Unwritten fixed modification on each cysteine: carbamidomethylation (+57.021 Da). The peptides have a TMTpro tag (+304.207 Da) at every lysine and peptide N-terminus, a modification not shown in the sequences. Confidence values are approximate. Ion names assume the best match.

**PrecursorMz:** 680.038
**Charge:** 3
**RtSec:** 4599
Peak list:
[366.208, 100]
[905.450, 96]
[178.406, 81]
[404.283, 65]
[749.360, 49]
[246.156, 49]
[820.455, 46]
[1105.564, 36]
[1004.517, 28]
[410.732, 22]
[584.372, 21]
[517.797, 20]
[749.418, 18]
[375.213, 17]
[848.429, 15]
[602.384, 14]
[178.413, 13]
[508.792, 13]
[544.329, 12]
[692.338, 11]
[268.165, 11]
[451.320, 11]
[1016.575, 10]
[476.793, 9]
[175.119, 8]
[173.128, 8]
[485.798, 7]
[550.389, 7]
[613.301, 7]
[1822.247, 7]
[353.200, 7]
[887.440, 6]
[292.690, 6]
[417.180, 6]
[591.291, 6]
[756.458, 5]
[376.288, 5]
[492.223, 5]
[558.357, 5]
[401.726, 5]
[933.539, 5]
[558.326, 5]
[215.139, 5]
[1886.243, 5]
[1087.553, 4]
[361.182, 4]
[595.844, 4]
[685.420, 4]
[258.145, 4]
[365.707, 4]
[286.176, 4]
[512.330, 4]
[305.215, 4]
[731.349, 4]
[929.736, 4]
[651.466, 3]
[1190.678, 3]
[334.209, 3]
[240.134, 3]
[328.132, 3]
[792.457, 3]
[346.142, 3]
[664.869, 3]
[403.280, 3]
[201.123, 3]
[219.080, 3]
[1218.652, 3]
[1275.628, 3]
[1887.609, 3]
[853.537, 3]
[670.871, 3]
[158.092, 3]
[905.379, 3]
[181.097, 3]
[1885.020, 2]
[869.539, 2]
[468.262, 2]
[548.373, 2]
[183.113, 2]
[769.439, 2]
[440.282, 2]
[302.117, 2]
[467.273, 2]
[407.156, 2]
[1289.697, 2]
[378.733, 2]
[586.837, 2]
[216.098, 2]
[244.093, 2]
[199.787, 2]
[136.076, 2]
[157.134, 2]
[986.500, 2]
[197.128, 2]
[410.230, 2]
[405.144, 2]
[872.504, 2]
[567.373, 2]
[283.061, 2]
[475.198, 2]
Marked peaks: y1-NH3 (158.092), internal TV-CO (173.128), y1 (175.119), y3++ (181.097), internal TV-H2O (183.113), internal LT-H2O (197.128), internal TV (201.123), internal LT (215.139), internal M[Oxidation]A (219.080), internal TVG-H2O (240.134), y2 (246.156), internal TVG (258.145), internal ALT-H2O (268.165), internal ALT (286.176), whole tag (305.215), internal PTM[Oxidation]-H2O (328.132), internal PTM[Oxidation] (346.142), y3 (361.182), a1 (376.288), b1 (404.283), internal PTM[Oxidation]A (417.180), y4-NH3 (475.198), y4 (492.223), b3-H2O (584.372), y5 (591.291), b3 (602.384), b4-CH4SO (685.420), y6 (692.338), y7-H2O (731.349), y7 (749.360), b4 (749.418), b5-CH4SO (756.458), a5 (792.457), b5 (820.455), y8 (848.429), b6-CH4SO (869.539), y9-H2O (887.440), y9 (905.450), b6 (933.539), y10-H2O (986.500), y10 (1004.517), b7-H2O (1016.575), y11-H2O (1087.553), y11 (1105.564), b9 (1190.678), y12 (1218.652), y13 (1289.697)
Candidates: {"VPTM[Oxidation]ALTVGVGTVMDAR": "very high, 99%"}
Theoretical neutral mass: 2037.0923 Da | Intensity explained: 57% | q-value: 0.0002 | Neutral mass: 2037.092 Da | Residues whose order the peaks leave open: P2-T3

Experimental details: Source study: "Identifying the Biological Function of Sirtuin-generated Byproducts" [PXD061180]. Source organism: Homo sapiens. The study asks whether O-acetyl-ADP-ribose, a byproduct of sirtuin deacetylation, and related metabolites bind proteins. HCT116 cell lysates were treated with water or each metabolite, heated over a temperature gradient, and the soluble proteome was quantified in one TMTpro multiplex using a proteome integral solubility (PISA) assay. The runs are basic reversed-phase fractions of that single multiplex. Recorded for this sample: strain: HCT116; material: cell lysate; extract: soluble fraction after 48-58 °C heat gradient; multiplexed treatments: water control, O-acetyl-ADP-ribose, ADP-ribose, nicotinamide, NAD, AMP (1 mM each). The enzyme used for digestion was trypsin. Instrument: Orbitrap Fusion Lumos, HCD.